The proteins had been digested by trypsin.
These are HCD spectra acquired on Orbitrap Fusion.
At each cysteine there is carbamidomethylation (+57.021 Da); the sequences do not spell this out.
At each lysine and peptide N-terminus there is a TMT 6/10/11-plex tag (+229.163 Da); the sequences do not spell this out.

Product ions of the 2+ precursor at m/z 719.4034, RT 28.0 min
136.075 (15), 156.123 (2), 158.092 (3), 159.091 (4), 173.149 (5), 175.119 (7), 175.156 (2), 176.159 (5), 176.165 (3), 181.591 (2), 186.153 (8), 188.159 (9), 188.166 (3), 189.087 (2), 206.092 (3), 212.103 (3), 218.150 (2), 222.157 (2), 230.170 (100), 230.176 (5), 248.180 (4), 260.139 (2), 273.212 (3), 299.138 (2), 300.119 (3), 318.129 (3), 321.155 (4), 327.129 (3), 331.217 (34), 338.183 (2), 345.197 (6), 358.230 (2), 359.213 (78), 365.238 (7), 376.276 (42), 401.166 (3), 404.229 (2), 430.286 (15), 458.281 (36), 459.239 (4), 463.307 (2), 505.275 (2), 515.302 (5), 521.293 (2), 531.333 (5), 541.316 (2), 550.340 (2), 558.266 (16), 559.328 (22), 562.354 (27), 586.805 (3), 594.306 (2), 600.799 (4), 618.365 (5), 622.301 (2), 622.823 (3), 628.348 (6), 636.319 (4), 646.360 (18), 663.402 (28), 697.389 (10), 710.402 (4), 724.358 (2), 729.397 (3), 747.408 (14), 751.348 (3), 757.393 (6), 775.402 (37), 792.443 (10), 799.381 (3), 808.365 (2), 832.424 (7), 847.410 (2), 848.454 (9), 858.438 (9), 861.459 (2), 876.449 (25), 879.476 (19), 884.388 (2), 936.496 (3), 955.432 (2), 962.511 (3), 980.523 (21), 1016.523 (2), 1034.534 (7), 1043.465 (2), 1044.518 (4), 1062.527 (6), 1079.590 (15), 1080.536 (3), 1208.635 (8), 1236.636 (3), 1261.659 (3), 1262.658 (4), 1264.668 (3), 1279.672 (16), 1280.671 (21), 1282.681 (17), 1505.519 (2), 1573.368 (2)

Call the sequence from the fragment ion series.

The neutral mass of the precursor (m/z 719.4034, 2+) is 1436.792 Da.

Starting from water plus a proton (19.018), the y series reads from the C-terminus:
y1 376.276: +357.258 = K(+229.16)
y2 562.354: +186.078 = W
y3 663.402: +101.048 = T
y4 792.443: +129.041 = E
y5 879.476: +87.033 = S
y6 980.523: +101.047 = T
y7 1079.590: +99.067 = V
What remains between the final y ion and the whole peptide (MH+)? 358.21 = E with the terminal +229.16

Here is the b series, read from the N-terminus and starting from a proton (1.007):
b1 359.213: +358.206 = E with the terminal +229.16
b2 458.281: +99.068 = V
b3 559.328: +101.047 = T
b4 646.360: +87.032 = S
b5 775.402: +129.042 = E
b6 876.449: +101.047 = T
b7 1062.527: +186.078 = W
From the final b ion to the full peptide (MH+, water subtracted): 357.26 = K(+229.16)

The matching sequence is EVTSETWK, which has a calculated mass of 1436.792 Da.

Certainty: 99%
What each peak is: 376.276 [y1+], 562.354 [y2+], 663.402 [y3+], 792.443 [y4+], 879.476 [y5+], 980.523 [y6+], 1079.590 [y7+], 359.213 [b1+], 458.281 [b2+], 559.328 [b3+], 646.360 [b4+], 775.402 [b5+], 876.449 [b6+], 1062.527 [b7+], 861.459 [y5-H2O+], 962.511 [y6-H2O+], 541.316 [b3-H2O+], 628.348 [b4-H2O+], 757.393 [b5-H2O+], 858.438 [b6-H2O+], 1044.518 [b7-H2O+], 331.217 [a1+], 430.286 [a2+], 531.333 [a3+], 618.365 [a4+], 747.408 [a5+], 848.454 [a6+], 1034.534 [a7+], 710.402 [precursor-H2O++], 189.087 [internal TS], 300.119 [internal TSE-H2O], 318.129 [internal TSE], 159.091 [imm W], 230.170 [whole tag]